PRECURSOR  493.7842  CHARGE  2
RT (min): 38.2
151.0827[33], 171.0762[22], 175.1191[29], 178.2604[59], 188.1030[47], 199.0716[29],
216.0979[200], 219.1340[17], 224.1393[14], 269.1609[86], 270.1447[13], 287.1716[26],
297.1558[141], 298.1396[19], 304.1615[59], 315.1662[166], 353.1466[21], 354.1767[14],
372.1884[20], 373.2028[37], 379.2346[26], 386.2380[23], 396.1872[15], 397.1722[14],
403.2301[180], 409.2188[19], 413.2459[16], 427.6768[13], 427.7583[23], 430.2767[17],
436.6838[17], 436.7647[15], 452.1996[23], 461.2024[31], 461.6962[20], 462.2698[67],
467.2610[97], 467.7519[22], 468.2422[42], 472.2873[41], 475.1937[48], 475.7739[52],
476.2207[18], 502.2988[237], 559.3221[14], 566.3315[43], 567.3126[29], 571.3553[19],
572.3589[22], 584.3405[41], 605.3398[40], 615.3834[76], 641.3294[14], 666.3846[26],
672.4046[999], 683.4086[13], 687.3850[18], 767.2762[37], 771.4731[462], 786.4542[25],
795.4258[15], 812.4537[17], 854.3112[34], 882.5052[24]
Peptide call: NTVGLVVER
How sure: secure
Modified residues: none; Molecular formula: C42H75N13O14; Intensity explained: 75%; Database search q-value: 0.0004; Protein match: 3-hydroxyanthranilate 3,4-dioxygenase (HAAO, P46952); Taxon: Homo sapiens
Assignments: y6+ = 672.40; y7+ = 771.47; y4+ = 502.30; b2+ = 216.10; y3+ = 403.23; b3+ = 315.17; b3-H2O+ = 297.16; b5-H2O+ = 467.26; y5+ = 615.38; y2+ = 304.16; a2+ = 188.10; b6-H2O+ = 566.33; b5-NH3+ = 468.24; b6+ = 584.34; b2-NH3+ = 199.07; y1+ = 175.12; b6-NH3+ = 567.31; b7-NH3+ = 666.38; a3+ = 287.17; y7++ = 386.24; y8-H2O++ = 427.76; b4+ = 372.19; b3-NH3+ = 298.14; b8+ = 812.45; y8++ = 436.76; b8-NH3+ = 795.43; b4-H2O+ = 354.18; b7+ = 683.41

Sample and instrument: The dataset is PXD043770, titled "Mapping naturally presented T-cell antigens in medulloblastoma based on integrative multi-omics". Species of origin: Homo sapiens. Recorded for this sample: material: brain tumor tissue; clinical group: medulloblastoma; extract: HLA class I immunoprecipitation (W6/32). Digestion protocol: none (no protease). Precursors were fragmented using CID; instrument: Orbitrap Fusion Lumos.